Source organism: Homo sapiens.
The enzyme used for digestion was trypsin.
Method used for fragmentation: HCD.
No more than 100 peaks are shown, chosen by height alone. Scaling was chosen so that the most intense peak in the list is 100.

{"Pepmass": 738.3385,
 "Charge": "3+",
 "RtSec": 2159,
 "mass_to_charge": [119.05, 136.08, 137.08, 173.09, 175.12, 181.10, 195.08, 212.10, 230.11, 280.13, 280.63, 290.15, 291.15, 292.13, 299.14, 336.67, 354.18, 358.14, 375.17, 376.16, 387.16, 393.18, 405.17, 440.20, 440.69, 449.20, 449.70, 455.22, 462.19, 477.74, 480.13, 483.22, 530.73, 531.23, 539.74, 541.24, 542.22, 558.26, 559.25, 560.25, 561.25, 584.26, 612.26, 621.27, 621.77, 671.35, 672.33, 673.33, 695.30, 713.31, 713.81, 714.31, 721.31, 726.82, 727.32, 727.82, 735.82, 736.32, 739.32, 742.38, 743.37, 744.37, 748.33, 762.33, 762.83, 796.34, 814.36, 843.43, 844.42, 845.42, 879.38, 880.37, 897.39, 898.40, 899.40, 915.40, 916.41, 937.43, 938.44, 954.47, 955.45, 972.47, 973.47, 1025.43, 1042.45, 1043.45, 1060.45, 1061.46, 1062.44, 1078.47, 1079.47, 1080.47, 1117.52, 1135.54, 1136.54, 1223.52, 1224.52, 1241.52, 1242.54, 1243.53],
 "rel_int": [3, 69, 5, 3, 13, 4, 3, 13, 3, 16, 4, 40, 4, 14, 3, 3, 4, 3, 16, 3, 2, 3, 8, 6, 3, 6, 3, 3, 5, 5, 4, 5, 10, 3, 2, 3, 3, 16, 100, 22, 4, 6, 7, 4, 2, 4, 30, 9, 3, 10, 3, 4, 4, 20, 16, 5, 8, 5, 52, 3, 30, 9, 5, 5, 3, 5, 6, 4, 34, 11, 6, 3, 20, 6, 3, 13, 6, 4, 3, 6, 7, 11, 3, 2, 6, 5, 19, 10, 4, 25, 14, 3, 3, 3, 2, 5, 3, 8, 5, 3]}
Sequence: TPQQEETTYYQTALPGN(+0.98)DR (95%)
PTMs: deamidation on N17
Molecular formula: C94H141N25O37
Monoisotopic mass: 2211.9920 Da
Precursor error: +0.7 ppm
Matched intensity: 74%
Bonds covered: 15 of 18
From protein: Ubiquitin carboxyl-terminal hydrolase 25 (USP25, Q9UHP3)
Location: 61-79
Fragment assignments:
m/z 136.08: imm. Y
m/z 137.08: imm. Y isotope
m/z 173.09: int(TA)
m/z 175.12: y1+
m/z 181.10: b2-H2O+
m/z 212.10: int(QT-H2O)
m/z 230.11: int(QT)
m/z 280.13: y5++
m/z 280.63: y5++ isotope
m/z 290.15: y2+
m/z 291.15: y2+ isotope
m/z 292.13: int(YQ)
m/z 336.67: y6++
m/z 354.18: int(PQQ)
m/z 375.17: int(YQT-H2O)
m/z 387.16: y3-H2O+
m/z 393.18: int(YQT)
m/z 405.17: y3+
m/z 455.22: b4+
m/z 462.19: y4+
m/z 477.74: y9-H2O++
m/z 483.22: int(PQQE)
m/z 541.24: y5-H2O+
m/z 542.22: y5-NH3+
m/z 559.25: y5+
m/z 560.25: y5+ isotope
m/z 561.25: y5+ 2nd isotope
m/z 584.26: b5+
m/z 612.26: int(PQQEE)
m/z 672.33: y6+
m/z 673.33: y6+ isotope
m/z 695.30: b6-H2O+
m/z 713.31: b6+
m/z 714.31: b6+ isotope
m/z 743.37: y7+
m/z 744.37: y7+ isotope
m/z 796.34: b7-H2O+
m/z 814.36: b7+
m/z 844.42: y8+
m/z 845.42: y8+ isotope
m/z 897.39: b8-H2O+
m/z 898.40: b8-H2O+ isotope
m/z 899.40: b8-H2O+ 2nd isotope
m/z 915.40: b8+
m/z 916.41: b8+ isotope
m/z 954.47: y9-H2O+
m/z 955.45: y9-NH3+
m/z 972.47: y9+
m/z 973.47: y9+ isotope
m/z 1060.45: b9-H2O+
m/z 1061.46: b9-H2O+ isotope
m/z 1078.47: b9+
m/z 1079.47: b9+ isotope
m/z 1117.52: y10-H2O+
m/z 1135.54: y10+
m/z 1136.54: y10+ isotope
m/z 1223.52: b10-H2O+
m/z 1224.52: b10-H2O+ isotope
m/z 1241.52: b10+